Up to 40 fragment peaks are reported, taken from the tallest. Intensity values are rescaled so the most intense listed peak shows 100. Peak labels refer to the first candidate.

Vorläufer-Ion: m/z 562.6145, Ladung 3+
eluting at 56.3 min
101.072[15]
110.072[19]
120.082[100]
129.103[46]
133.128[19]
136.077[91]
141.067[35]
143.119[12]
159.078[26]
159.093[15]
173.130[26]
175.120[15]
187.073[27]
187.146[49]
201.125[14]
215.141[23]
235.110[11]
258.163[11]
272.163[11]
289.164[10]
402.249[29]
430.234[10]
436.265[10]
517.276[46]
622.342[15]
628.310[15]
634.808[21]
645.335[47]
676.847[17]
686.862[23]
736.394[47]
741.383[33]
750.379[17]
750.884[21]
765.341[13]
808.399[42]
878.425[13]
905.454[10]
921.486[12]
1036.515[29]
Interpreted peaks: 175.120 -> y1; 289.164 -> y2; 402.249 -> y3; 517.276 -> y4; 645.335 -> y5; 808.399 -> y6; 921.486 -> y7; 1036.515 -> y8; 676.847 -> y11++; 750.379 -> y12++; 187.073 -> b2; 765.341 -> b7; 878.425 -> b8; 628.310 -> y5-NH3; 741.383 -> y12-H2O++; 159.078 -> a2; 235.110 -> int. FS; 101.072 -> imm. Q; 120.082 -> imm. F; 136.077 -> imm. Y; 750.884 -> y12++ 13C
Ranking:
1) ADFSTKDIYQDLNR [0.99]
Monoisotopic mass: 1684.8057 Da; Mass error: +9.5 ppm; Share of listed intensity explained: 60%; Backbone bonds with an ion: 10 of 13; From protein: DNA mismatch repair protein Msh2 (MSH2, P43246); Position in protein: 230-243; Neutral mass: 1684.822 Da

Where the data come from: Origin (species): Homo sapiens. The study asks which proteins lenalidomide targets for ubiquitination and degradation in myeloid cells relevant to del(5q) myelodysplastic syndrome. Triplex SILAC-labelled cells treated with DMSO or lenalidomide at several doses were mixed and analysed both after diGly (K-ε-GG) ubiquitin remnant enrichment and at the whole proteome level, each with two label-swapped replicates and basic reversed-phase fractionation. The sample was digested using trypsin. The data were collected using HCD fragmentation.